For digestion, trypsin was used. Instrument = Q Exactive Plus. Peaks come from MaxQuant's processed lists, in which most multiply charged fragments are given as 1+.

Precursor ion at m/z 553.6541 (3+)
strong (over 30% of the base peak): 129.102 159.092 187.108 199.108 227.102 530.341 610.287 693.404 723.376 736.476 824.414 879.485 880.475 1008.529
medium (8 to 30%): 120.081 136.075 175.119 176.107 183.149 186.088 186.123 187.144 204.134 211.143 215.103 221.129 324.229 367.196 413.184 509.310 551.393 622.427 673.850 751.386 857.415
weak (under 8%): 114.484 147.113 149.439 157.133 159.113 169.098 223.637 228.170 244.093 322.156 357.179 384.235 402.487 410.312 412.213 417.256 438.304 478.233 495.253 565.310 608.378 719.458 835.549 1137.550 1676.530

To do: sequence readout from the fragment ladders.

With a charge of 3+, the precursor at m/z 553.6541 amounts to 1657.940 Da as a neutral molecule.

Starting from water plus a proton (19.018), the y series reads from the C-terminus:
y1 147.113: +128.095 = K
y2 204.134: +57.021 = G
y3 367.196: +163.062 = Y
y4 495.253: +128.057 = Q
y5 610.287: +115.034 = D
y6 723.376: +113.089 = L/I
y7 824.414: +101.038 = T
Whole peptide (MH+) minus the last y ion: 834.53 = an unresolved gap

b fragments, read from the N-terminus, starting with one proton (1.007):
b2 228.170: +227.163 = maybe K + V; order not shown
b4 438.304: +210.134 = maybe L/I + P; order not shown
b5 551.393: +113.089 = L/I
b6 622.427: +71.034 = A
b7 736.476: +114.049 = N
b8 835.549: +99.073 = V

The steps fix [227.163 Da][210.134 Da]LANVTLDQYGK, where a mass stands for residues that they leave open. Leu and Ile weigh the same, so both are written L.

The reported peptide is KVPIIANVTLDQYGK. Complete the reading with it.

227.163: KV, 227.163 by calculation
210.134: PI, 210.137 by calculation
Whole peptide: calculated 1657.940 Da, measured 1657.940.

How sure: secure, 99%
Peak labels:
147.113  y1+
204.134  y2+
367.196  y3+
495.253  y4+
610.287  y5+
723.376  y6+
824.414  y7+
228.170  b2+
438.304  b4+
551.393  b5+
622.427  b6+
736.476  b7+
835.549  b8+
129.102  y1-H2O+
186.123  y2-H2O+
187.108  y2-NH3+
478.233  y4-NH3+
211.143  b2-NH3+
719.458  b7-NH3+
410.312  a4+
324.229  int(PII)
357.179  int(LDQ)
509.310  int(PIIAN)
608.378  int(PIIANV)
136.075  Imm-Y